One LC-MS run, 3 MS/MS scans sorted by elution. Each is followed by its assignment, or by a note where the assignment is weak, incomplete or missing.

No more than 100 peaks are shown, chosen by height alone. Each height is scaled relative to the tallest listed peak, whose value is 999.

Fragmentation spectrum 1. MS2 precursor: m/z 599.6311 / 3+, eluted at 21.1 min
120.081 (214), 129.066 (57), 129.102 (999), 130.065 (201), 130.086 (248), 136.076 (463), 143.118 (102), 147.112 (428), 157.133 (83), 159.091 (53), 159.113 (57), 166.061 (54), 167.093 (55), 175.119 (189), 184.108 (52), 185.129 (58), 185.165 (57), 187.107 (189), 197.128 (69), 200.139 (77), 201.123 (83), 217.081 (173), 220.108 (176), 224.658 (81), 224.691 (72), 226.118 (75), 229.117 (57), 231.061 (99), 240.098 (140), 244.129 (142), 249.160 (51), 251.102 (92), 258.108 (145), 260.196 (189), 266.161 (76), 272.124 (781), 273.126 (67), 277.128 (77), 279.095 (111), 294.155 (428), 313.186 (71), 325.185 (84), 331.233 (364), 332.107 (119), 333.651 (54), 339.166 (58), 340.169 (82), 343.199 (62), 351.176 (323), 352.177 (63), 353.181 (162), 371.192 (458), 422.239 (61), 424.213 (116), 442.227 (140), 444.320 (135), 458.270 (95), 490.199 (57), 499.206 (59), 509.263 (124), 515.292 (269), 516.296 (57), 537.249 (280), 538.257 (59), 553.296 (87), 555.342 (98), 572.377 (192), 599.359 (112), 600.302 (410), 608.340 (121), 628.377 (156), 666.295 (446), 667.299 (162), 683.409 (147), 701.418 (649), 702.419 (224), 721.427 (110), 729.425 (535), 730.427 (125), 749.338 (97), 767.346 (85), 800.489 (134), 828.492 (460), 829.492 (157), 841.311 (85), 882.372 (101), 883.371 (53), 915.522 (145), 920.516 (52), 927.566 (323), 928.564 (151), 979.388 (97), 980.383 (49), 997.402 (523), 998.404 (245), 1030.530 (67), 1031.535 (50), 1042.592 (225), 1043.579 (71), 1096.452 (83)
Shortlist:
1) VH[Carbamidomethyl]GWETDDVEQIAIK, 60%
2) [Carbamidomethyl]-VHGWETDDVEQIAIK, 10%
3) something unlisted, 30%
Annotation for the first candidate:
129.102  y1-H2O
701.418  y6
997.402  b8
371.192  int. EQI
666.295  b5
147.112  y1
294.155  b2
331.233  y3
351.176  b3
537.249  b4
130.086  y1-NH3
998.404  b8 13C
702.419  y6 13C
572.377  y5
260.196  y2
667.299  b5 13C
353.181  int. EQI-H2O
683.409  y6-H2O
915.522  y8
442.227  int. EQIA
444.320  y4
800.489  y7
509.263  a4
332.107  int. TDD
882.372  b7
555.342  y5-NH3
979.388  b8-H2O
749.338  b6-H2O
767.346  b6
1096.452  b9
266.161  a2
313.186  int. QIA
1030.530  y9
352.177  b3 13C
538.257  b4 13C
499.206  b8^2
490.199  b8-H2O^2
333.651  b5^2
159.091  W immonium
883.371  b7 13C
1031.535  y9 13C
980.383  b8-H2O 13C

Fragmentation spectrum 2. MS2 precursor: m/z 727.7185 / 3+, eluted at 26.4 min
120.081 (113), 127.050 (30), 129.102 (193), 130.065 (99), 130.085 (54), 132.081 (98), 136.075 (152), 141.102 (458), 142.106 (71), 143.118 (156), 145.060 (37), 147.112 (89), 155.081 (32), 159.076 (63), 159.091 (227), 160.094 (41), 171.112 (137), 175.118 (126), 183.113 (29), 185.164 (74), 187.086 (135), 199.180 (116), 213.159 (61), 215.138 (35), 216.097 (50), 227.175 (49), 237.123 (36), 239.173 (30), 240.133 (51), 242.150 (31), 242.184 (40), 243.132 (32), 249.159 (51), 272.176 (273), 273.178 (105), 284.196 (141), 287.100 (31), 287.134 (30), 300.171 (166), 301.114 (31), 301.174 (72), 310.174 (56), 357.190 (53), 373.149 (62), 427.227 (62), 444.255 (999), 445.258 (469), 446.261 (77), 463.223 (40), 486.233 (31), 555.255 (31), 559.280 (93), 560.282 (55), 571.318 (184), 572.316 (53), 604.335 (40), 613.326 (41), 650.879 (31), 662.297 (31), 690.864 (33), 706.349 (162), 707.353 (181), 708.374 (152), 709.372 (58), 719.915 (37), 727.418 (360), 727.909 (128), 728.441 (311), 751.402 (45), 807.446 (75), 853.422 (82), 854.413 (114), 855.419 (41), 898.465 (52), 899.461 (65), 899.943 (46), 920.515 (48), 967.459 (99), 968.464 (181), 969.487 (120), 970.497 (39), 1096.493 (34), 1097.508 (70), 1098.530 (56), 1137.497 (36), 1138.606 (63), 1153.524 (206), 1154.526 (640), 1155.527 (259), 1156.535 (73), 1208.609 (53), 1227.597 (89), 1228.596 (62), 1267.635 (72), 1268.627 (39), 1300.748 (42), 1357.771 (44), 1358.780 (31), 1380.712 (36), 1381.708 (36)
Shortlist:
1) AVIVATN[Deamidated]MLESMIVHPTPTR, 90%
PTMs: deamidation on N7; Matched intensity: 13%
Annotation:
571.318  y5
143.118  a2
708.374  y6
284.196  b3
171.112  b2
175.118  y1
807.446  y7
1267.635  y11
1138.606  y10
709.372  y6 13C
572.316  y5 13C
920.515  y8
899.943  y16^2
1380.712  y12
1381.708  y12 13C
690.864  y12^2

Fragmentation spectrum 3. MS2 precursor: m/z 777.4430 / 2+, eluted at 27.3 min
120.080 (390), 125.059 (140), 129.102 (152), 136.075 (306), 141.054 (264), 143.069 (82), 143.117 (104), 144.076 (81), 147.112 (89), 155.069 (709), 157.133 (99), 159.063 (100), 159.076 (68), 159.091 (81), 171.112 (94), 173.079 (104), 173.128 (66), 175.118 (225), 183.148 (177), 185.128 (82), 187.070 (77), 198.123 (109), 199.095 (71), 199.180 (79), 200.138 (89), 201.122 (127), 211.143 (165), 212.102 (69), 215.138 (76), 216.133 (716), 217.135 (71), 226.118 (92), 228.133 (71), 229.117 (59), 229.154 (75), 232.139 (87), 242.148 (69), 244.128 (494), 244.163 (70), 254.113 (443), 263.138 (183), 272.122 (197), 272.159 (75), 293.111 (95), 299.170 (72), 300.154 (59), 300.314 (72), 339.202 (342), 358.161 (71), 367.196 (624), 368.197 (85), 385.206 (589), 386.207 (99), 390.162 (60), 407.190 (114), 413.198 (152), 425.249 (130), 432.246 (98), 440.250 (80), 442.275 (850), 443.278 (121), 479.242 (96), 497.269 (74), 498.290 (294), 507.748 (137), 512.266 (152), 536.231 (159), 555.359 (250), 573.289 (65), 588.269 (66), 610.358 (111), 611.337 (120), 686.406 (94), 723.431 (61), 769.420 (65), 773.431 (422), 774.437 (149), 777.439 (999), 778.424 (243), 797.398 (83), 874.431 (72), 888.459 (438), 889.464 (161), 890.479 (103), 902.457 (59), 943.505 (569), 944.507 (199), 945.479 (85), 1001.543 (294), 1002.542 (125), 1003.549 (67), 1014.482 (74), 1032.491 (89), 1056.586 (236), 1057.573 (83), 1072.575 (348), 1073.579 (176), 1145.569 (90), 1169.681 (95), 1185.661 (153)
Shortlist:
1) [Formyl]-GVSLLLPTDVVVADK, 40%
2) something unlisted, 60%
Annotation:
777.439  parent^2
367.196  b4-H2O
385.206  b4
943.505  y9
244.128  a3
254.113  b3-H2O
498.290  b5
1056.586  y10
944.507  y9 13C
272.122  b3
413.198  int. PTDV
129.102  y1-H2O
512.266  int. PTDVV
611.337  int. PTDVVV
386.207  b4 13C
432.246  y4
1169.681  y11
147.112  y1
368.197  b4-H2O 13C

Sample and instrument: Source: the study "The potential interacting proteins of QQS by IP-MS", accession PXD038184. Organism(s): Arabidopsis thaliana. The study looks for proteins that interact with QQS during Arabidopsis pollen development. Anther proteins from wild type and from plants overexpressing tagged QQS (35S:QQS-Flag or 35S:QQS-GFP) at flower stages 12-15 were immunoprecipitated with anti-Flag or GFP-Trap beads and analysed by mass spectrometry. Conditions of this sample: material: anthers; time: flower stage 12-15; extract: immunoprecipitate. The enzyme used for digestion was trypsin. Instrument: LTQ, HCD.